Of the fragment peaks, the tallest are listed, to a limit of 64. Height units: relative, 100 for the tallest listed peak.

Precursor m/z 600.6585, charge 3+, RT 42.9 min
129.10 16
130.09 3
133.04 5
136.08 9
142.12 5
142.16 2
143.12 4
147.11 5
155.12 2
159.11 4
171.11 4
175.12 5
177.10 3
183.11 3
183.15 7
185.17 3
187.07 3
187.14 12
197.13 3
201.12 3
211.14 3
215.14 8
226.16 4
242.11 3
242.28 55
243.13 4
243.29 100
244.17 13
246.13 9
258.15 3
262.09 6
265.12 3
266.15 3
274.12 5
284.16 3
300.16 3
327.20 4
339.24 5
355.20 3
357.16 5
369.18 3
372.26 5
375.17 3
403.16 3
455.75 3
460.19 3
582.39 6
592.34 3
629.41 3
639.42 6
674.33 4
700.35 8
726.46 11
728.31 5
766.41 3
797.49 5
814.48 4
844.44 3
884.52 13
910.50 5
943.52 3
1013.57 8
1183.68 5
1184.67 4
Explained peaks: y(1)+ at 147.11; y(2)+ at 244.17; y(3)+ at 372.26; y(5)+ at 582.39; y(6)+ at 639.42; y(7)+ at 726.46; y(8)+ at 797.49; y(9)+ at 884.52; y(10)+ at 1013.57; y(12)+ at 1183.68; y(12)++ at 592.34; b(2)+ at 215.14; b(3)+ at 375.17; b(6)+ at 674.33; y(1)-H2O+ at 129.10; y(1)-NH3+ at 130.09; y(2)-H2O+ at 226.16; b(2)-H2O+ at 197.13; b(3)-H2O+ at 357.16; a(2)+ at 187.14; internal SGP at 242.11; internal LEG at 300.16; internal PLK at 339.24; internal SGPL at 355.20; internal C[Carbamidomethyl]LE at 403.16; internal C[Carbamidomethyl]LEG at 460.19; Imm-C(cam) at 133.04
Proposed peptide: ITC[Carbamidomethyl]LEGLESASGPLKPK [0.99]
Elemental formula: C78H134N20O26S
Theoretical neutral mass: 1798.9499 Da
Bond coverage: 13 of 16
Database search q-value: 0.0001
Measured neutral mass: 1798.954 Da
Residues whose order the peaks leave open: I1-T2, L4-E5, P13-L14

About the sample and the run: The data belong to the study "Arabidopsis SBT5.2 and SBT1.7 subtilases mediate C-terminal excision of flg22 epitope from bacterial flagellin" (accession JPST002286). Sample conditions: organism: Arabidopsis thaliana; strain: Columbia; material: submerged culture medium; genotype: wild type; medium: B5 liquid medium with 1% sucrose; extract: Lys-C/trypsin digest. Proteins were subjected to digestion with trypsin. Instrument: Q Exactive, HCD.